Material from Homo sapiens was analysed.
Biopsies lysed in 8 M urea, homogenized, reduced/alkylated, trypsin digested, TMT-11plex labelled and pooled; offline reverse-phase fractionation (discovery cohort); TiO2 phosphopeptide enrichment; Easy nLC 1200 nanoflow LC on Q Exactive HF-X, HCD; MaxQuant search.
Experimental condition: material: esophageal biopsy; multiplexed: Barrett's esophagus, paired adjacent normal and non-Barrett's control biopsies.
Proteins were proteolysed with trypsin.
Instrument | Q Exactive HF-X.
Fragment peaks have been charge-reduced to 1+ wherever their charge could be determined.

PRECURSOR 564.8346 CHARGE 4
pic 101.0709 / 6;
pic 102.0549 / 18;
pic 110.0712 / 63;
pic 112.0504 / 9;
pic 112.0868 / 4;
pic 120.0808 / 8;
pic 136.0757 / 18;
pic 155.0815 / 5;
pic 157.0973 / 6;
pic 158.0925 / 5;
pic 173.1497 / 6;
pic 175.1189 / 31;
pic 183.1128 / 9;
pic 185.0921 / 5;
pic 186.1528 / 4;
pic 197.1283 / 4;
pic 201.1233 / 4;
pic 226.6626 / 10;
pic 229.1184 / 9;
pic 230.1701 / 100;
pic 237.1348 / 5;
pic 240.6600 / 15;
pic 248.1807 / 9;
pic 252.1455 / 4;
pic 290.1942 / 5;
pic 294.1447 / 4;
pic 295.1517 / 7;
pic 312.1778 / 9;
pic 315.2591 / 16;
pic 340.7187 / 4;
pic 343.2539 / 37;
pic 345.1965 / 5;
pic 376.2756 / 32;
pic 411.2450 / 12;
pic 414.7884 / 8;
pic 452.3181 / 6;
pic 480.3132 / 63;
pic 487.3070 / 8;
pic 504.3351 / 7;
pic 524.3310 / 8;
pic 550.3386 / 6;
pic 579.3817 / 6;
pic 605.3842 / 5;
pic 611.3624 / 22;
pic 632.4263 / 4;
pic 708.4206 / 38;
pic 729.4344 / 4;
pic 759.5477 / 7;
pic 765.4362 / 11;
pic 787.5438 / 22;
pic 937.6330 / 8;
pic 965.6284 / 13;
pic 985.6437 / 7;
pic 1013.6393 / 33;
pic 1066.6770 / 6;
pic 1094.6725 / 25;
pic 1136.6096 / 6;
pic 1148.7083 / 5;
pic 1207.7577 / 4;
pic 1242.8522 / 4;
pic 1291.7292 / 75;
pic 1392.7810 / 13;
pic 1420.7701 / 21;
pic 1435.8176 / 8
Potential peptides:
1. [TMT6plex]-IHVELSEK[TMT6plex]GEATQK[TMT6plex] 0.99
Chemical formula: C91[13C]12H173N22[15N]3O30; Calculated mass: 2255.3094 Da; Intensity explained: 46%; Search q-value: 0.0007; Order taken from the database: S6-A11
What each peak is:
  101.0709 imm Q
  102.0549 imm E
  110.0712 imm H
  230.1701 cleaved tag
  240.6600 b2^2
  290.1942 b3^2
  315.2591 a1
  343.2539 b1
  376.2756 y1
  452.3181 a2
  480.3132 b2
  487.3070 y2-17
  504.3351 y2
  579.3817 b3
  605.3842 y3
  708.4206 b4
  1435.8176 y9